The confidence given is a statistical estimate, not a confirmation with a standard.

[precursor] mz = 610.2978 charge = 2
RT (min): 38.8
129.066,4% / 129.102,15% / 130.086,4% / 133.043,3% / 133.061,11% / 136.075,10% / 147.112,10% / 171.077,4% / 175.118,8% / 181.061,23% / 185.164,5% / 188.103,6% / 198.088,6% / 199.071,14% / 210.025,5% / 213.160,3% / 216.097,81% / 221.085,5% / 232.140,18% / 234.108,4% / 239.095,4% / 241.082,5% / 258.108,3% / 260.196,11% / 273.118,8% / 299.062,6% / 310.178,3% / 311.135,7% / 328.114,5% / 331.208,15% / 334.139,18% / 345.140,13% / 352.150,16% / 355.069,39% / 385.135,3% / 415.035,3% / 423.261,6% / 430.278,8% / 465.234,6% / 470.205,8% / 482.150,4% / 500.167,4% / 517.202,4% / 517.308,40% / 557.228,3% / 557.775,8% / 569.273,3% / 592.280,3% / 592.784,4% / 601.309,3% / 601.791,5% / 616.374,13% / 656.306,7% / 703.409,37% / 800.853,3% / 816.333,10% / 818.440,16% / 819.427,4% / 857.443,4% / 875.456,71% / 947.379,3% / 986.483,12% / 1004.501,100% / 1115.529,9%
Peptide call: SQEGDSVSVVGR
ID confidence: 0.99
Mods: none
Calculated monoisotopic mass: 1218.5840 Da
Precursor mass error: -2.5 ppm
Explained intensity: 62%
Backbone bonds with an ion: 10 of 11
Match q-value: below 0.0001
Stretches of unproven order: S1-Q2
Ions assigned:
129.066,4% (?) / 129.102,15% (?) / 130.086,4% (?) / 133.043,3% (?) / 133.061,11% (?) / 136.075,10% (?) / 147.112,10% (?) / 171.077,4% (?) / 175.118,8% (y1) / 181.061,23% (?) / 185.164,5% (?) / 188.103,6% (a2) / 198.088,6% (b2-H2O) / 199.071,14% (b2-NH3) / 210.025,5% (?) / 213.160,3% (?) / 216.097,81% (b2) / 221.085,5% (?) / 232.140,18% (y2) / 234.108,4% (?) / 239.095,4% (?) / 241.082,5% (?) / 258.108,3% (QE internal) / 260.196,11% (?) / 273.118,8% (?) / 299.062,6% (?) / 310.178,3% (?) / 311.135,7% (?) / 328.114,5% (b3-NH3) / 331.208,15% (y3) / 334.139,18% (?) / 345.140,13% (b3) / 352.150,16% (?) / 355.069,39% (?) / 385.135,3% (b4-NH3) / 415.035,3% (?) / 423.261,6% (?) / 430.278,8% (y4) / 465.234,6% (?) / 470.205,8% (?) / 482.150,4% (?) / 500.167,4% (?) / 517.202,4% (?) / 517.308,40% (y5) / 557.228,3% (?) / 557.775,8% (y11-H2O++) / 569.273,3% (?) / 592.280,3% (?) / 592.784,4% (?) / 601.309,3% (?) / 601.791,5% (?) / 616.374,13% (y6) / 656.306,7% (?) / 703.409,37% (y7) / 800.853,3% (?) / 816.333,10% (?) / 818.440,16% (y8) / 819.427,4% (?) / 857.443,4% (y9-H2O) / 875.456,71% (y9) / 947.379,3% (?) / 986.483,12% (y10-H2O) / 1004.501,100% (y10) / 1115.529,9% (y11-NH3)

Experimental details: Species: Cricetulus griseus. Sample conditions: strain: CHO-K1 (monoclonal antibody producing); material: cells; medium: SFM-II; treatment: 37 °C (no shift). The proteins were cleaved with trypsin. Fragment spectra were generated by HCD and measured on Orbitrap Eclipse.